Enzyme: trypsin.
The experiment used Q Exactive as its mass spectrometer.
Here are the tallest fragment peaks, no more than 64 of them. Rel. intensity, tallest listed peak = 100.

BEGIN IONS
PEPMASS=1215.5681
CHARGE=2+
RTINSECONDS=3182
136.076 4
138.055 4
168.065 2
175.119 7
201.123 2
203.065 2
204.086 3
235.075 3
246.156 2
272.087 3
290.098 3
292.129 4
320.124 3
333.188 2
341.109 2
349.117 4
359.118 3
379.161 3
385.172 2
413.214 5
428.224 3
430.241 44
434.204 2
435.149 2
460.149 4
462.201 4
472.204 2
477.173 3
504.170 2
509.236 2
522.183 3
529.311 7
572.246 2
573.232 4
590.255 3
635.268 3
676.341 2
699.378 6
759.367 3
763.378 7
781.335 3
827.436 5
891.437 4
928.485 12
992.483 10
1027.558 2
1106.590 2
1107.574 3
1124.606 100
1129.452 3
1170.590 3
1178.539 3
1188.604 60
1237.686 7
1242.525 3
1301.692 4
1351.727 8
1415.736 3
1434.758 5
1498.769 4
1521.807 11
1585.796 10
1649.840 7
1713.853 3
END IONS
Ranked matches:
  LSDSSYQSM(+15.99)NIPVTQSM(+15.99)VPSAR, probability 99%
Modifications: oxidation on M9 and oxidation on M17; Chemical formula: C100H164N28O38S2; Mass error: +0.6 ppm; Matched intensity: 83%; Bonds covered: 14 of 21; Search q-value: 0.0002; Neutral mass: 2429.122 Da
Labelled peaks:
136.08: imm(Y)
175.12: y1
201.12: b2
203.07: int(SD)
235.08: int(SM(+15.99))
246.16: y2
272.09: int(SDS-H2O)
290.10: int(SDS)
292.13: int(YQ)
333.19: y3
349.12: int(SM(+15.99)N)
379.16: int(SYQ)
385.17: b4-H2O
413.21: y4-NH3
430.24: y4
462.20: int(SM(+15.99)NI)
472.20: b5-H2O
477.17: int(QSM(+15.99)N)
529.31: y5
635.27: b6-H2O
676.34: y6
699.38: y7-CH4SO
763.38: y7
781.34: b7
827.44: y8-CH4SO
891.44: y8
928.49: y9-CH4SO
992.48: y9
1027.56: y10-CH4SO
1124.61: y11-CH4SO
1129.45: b10
1170.59: y11-H2O
1178.54: b11-CH4SO
1188.60: y11
1237.69: y12-CH4SO
1242.53: b11
1301.69: y12
1351.73: y13-CH4SO
1415.74: y13
1498.77: y14-CH4SO
1585.80: y15-CH4SO
1713.85: y16-CH4SO